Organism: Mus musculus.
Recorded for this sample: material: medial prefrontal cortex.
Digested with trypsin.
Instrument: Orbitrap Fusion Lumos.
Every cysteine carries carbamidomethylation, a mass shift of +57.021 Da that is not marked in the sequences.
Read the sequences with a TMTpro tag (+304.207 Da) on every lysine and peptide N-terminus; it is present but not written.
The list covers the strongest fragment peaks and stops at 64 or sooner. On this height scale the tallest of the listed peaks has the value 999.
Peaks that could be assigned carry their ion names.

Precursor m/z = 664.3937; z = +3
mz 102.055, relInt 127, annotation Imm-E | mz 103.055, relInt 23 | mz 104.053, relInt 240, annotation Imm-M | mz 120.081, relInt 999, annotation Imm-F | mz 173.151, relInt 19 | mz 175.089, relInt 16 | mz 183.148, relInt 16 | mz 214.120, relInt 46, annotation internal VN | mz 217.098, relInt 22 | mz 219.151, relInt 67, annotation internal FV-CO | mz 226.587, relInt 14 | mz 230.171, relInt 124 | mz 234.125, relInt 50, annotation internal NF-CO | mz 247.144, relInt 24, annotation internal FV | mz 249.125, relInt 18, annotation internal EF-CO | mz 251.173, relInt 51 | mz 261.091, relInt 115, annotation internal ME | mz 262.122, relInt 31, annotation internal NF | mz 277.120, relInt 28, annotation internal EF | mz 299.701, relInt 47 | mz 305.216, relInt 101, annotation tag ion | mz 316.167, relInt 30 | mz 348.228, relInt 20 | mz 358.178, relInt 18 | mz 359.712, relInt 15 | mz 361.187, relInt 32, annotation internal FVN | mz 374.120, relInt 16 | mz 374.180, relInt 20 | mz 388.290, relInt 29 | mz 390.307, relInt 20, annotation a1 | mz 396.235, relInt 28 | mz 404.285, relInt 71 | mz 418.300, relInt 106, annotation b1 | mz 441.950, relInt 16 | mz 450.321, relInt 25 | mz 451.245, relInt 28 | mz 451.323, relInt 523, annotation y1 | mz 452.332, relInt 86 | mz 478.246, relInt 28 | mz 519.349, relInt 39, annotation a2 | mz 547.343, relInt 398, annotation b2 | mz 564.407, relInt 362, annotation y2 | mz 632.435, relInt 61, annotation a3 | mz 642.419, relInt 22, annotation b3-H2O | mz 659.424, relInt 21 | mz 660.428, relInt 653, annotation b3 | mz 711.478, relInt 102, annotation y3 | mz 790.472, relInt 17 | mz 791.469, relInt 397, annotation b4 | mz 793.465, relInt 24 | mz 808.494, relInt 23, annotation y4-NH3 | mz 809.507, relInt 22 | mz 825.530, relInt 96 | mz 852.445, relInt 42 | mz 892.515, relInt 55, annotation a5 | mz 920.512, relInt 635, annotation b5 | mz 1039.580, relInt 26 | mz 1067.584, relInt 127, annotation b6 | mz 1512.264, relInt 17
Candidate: LEIMEFVNFLK
ID confidence: very high
Molecular formula: C82[13C]14H153N15[15N]4O23S; Bonds covered: 9 of 10; Stretches of unproven order: V7-N8